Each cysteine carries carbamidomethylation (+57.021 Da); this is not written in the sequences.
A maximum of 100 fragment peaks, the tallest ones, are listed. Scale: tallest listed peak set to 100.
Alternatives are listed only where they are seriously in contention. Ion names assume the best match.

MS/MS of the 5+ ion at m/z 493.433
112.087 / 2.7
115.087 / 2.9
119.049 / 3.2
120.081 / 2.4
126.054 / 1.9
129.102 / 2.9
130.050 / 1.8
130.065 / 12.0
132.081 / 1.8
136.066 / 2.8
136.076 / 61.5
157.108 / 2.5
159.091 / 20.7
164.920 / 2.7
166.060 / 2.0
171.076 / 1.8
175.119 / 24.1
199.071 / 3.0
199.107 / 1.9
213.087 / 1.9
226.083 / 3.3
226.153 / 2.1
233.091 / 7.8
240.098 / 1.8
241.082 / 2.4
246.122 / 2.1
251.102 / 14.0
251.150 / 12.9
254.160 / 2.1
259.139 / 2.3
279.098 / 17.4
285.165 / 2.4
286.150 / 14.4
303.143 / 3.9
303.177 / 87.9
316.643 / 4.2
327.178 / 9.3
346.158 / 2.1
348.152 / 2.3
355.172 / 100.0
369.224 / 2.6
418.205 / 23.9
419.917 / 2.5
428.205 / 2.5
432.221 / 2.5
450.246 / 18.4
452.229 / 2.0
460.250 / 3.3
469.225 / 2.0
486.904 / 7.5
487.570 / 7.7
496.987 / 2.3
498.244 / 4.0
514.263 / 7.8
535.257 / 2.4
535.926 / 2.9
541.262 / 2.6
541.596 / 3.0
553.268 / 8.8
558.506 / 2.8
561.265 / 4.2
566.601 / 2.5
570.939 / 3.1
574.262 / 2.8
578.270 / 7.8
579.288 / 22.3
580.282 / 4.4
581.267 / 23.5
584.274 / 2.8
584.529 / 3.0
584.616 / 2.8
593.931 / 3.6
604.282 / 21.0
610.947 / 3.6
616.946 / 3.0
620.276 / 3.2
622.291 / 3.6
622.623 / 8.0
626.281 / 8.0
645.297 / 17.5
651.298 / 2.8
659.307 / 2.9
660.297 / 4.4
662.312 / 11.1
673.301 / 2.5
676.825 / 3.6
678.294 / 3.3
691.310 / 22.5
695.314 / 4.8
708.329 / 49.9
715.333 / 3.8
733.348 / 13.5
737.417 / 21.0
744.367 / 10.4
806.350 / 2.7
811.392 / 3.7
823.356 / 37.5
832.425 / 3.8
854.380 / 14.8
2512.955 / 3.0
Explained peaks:
- y1 +R, 175.119
- y2 +Q, 303.177
- y3 +D, 418.205
- y4 +W, 604.282
- y5 +S, 691.310
- y5²⁺, 346.158
- y6 +Y, 854.380
- y11³⁺, 498.244
- y12²⁺ +E, 811.392
- y12³⁺, 541.262
- y13³⁺ +E, 584.274
- y14³⁺ +N, 622.291
- y1-H2O, 157.108
- y2-H2O, 285.165
- y2-NH3, 286.150
- y5-H2O, 673.301
- b2-H2O, 199.071
- b3-H2O, 355.172
- b4-H2O, 452.229
- b5-H2O, 581.267
- b6-H2O, 695.314
- PK internal, 226.153
- YS-H2O internal, 233.091
- YS internal, 251.102
- RP internal, 254.160
- immonium R-NH3, 112.087
- immonium Y, 136.076
- immonium W, 159.091
- y12³⁺+i, 541.596
Assignment: ESRPENEEERPKQYSWDQR
Confidence: 0.99
PTMs: none | Backbone bonds with an ion: 10 of 18 | From protein: Protein XRP2 (RP2, O75695) | Species: Homo sapiens | Neutral mass: 2462.129 Da | Residues whose order the peaks leave open: E1-E5, E9-Q13
Probably mixed in: YDEEFQR (2+, m/z 493.72): b2 279.098, y3 450.246, y4 579.288, y5 708.329, y6 823.356

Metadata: Derived from Homo sapiens. The digestion used trypsin. Frag. method: HCD.